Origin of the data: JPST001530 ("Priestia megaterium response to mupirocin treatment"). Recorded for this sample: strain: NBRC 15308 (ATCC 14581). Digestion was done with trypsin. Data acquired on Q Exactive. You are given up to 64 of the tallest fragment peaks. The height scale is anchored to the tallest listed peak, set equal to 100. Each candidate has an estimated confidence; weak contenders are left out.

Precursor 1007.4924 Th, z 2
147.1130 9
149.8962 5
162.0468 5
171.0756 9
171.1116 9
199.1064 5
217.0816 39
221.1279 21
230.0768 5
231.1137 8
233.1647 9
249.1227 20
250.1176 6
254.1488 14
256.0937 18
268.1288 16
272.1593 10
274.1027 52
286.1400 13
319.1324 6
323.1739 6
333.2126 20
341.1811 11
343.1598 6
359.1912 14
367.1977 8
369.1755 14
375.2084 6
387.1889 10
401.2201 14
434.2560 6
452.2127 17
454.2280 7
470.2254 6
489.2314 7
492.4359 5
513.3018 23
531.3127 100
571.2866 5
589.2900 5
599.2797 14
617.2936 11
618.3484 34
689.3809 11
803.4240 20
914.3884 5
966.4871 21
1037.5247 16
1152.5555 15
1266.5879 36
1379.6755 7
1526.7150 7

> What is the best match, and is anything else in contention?
TDGLTFINDAYNASPTSVK
How sure: firm

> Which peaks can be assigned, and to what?
531.3127 = y5, 274.1027 = b3, 217.0816 = b2, 1266.5879 = y12, 618.3484 = y6, 513.3018 = y5-18, 221.1279 = internal-TF-28, 966.4871 = y9, 803.4240 = y8, 333.2126 = y3, 249.1227 = internal-TF, 256.0937 = b3-18, 1037.5247 = y10, 1152.5555 = y11, 369.1755 = b4-18, 254.1488 = internal-GLT-18, 359.1912 = a4, 286.1400 = internal-DGL, 617.2936 = b6-18, 689.3809 = y7, 272.1593 = internal-GLT, 387.1889 = b4, 171.1116 = internal-GL, 147.1130 = y1, 231.1137 = internal-TF-18, 1379.6755 = y13, 434.2560 = y4, 343.1598 = internal-IND, 470.2254 = b5-18, 199.1064 = internal-PT, 230.0768 = internal-ND